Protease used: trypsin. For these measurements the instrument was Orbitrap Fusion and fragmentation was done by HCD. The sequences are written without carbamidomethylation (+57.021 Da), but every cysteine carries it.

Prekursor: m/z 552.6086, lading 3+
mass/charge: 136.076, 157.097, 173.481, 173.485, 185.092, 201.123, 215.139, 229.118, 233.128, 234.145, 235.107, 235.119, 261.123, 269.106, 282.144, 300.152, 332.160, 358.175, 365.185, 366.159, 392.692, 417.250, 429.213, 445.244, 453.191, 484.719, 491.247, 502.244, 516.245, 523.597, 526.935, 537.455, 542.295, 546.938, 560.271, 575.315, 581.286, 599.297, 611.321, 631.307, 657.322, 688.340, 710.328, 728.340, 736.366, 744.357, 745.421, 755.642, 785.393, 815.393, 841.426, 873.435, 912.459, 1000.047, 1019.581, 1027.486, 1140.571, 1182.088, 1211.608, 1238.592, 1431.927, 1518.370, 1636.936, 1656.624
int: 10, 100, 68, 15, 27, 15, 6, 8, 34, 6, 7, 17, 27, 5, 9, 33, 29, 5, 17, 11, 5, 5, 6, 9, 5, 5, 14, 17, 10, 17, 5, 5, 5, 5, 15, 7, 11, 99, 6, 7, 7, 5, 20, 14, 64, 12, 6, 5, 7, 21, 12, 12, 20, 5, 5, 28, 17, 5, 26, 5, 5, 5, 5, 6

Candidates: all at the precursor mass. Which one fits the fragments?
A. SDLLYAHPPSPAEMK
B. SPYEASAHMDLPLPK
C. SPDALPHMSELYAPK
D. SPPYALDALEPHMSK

Choose D, SPPYALDALEPHMSK. Matched b and y ions: 0 for A, 2 for B, 3 for C and 17 for D.

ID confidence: high, 99%
Assignments: 136.08 -> immonium Y | 157.10 -> a2 | 185.09 -> b2 | 201.12 -> internal-LD-CO | 229.12 -> internal-LD | 233.13 -> internal-PY-CO | 234.15 -> y2 | 235.11 -> internal-YA | 235.12 -> internal-PH | 261.12 -> internal-PY | 269.11 -> internal-HM | 282.14 -> b3 | 300.15 -> y5^2+ | 332.16 -> internal-PYA | 358.18 -> internal-PPY | 365.19 -> y3 | 366.16 -> internal-PHM | 429.21 -> internal-PPYA | 445.24 -> internal-PYAL | 453.19 -> internal-PHMS | 491.25 -> y13^3+ | 502.24 -> y4 | 516.25 -> b5 | 523.60 -> y14^3+ | 542.30 -> internal-PPYAL | 560.27 -> internal-PYALD | 581.29 -> y5-H2O | 599.30 -> y5 | 611.32 -> b6-H2O | 631.31 -> internal-PYALDA | 657.32 -> internal-PPYALD | 710.33 -> y6-H2O | 728.34 -> y6 | 736.37 -> y13^2+ | 744.36 -> b7 | 815.39 -> b8 | 841.43 -> y7 | 912.46 -> y8 | 1027.49 -> y9 | 1140.57 -> y10 | 1211.61 -> y11